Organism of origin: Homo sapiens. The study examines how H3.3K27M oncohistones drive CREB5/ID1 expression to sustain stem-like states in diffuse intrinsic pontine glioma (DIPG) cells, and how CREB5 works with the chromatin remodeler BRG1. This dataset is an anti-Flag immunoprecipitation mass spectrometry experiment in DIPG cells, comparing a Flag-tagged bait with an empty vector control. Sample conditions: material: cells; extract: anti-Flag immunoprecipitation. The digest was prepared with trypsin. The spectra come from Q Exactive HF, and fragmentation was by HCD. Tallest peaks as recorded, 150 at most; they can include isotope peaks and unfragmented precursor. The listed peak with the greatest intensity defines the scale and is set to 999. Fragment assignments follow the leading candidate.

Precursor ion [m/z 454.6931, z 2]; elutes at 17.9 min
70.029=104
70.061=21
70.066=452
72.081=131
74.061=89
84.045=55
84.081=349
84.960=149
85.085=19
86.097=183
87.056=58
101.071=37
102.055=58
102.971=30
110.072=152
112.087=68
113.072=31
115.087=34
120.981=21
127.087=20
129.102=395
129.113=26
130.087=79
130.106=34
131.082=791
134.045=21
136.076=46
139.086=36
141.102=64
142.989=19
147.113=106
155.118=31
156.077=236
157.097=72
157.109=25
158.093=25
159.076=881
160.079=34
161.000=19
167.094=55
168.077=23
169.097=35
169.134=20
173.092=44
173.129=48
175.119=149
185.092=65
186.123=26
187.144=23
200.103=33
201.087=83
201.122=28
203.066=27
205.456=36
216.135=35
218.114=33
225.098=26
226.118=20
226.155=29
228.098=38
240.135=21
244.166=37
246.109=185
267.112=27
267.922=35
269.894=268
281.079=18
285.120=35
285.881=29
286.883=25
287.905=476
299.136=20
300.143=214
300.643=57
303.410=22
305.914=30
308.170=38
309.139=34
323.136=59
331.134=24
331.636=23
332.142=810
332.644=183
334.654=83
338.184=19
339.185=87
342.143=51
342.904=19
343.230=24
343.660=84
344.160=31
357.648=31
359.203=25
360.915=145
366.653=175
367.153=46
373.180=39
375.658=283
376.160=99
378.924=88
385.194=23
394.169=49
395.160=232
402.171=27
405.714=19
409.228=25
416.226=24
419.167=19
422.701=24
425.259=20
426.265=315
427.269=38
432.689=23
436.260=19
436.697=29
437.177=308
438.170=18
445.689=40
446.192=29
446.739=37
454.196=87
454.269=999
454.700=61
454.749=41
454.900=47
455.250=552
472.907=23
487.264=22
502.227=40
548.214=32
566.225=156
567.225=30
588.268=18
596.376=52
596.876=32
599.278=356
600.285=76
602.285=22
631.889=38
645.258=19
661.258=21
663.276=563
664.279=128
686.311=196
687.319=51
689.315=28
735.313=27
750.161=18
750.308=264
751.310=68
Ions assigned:
- y1 +D, 134.05
- y2 +M[Oxidation], 281.08
- y3 +R, 437.18
- y4 +E, 566.23
- y5 +P, 663.28
- y5(2+), 332.14
- y6 +S, 750.31
- y6(2+), 375.66
- b2 +SA, 159.08
- b3 +S, 246.11
- y3-64, 373.18
- y3-18, 419.17
- y4-64, 502.23
- y4-18, 548.21
- y5-64, 599.28
- y5-64(2+), 300.14
- y5-18(2+), 323.14
- y6-64, 686.31
- y6-64(2+), 343.66
- y6-18(2+), 366.65
- y7-18(2+), 402.17
- b3-18, 228.10
- a2, 131.08
- a3, 218.11
- prec-18(2+), 445.69
- internal SP-28, 157.10
- internal SP, 185.09
- immonium P, 70.07
- immonium E-18, 84.05
- immonium E, 102.06
- immonium R-17, 112.09
- immonium R, 129.11
- b2 iso1, 160.08
- y5-64(2+) iso1, 300.64
- y5(2+) iso1, 332.64
- y6-64(2+) iso1, 344.16
- y6-18(2+) iso1, 367.15
- y6(2+) iso1, 376.16
- prec-18(2+) iso1, 446.19
- y4 iso1, 567.23
- y5-64 iso1, 600.29
- y5 iso1, 664.28
- y6-64 iso1, 687.32
- y6 iso1, 751.31
Match: SASPERM[Oxidation]D
Confidence in the match: very likely
Alternatives: none close
Modified residues: oxidation on M7
Monoisotopic mass: 907.3705 Da
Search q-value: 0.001
Protein's organism: Homo sapiens
Observed mass: 907.372 Da
Order not fixed by the main ion series: S1-A2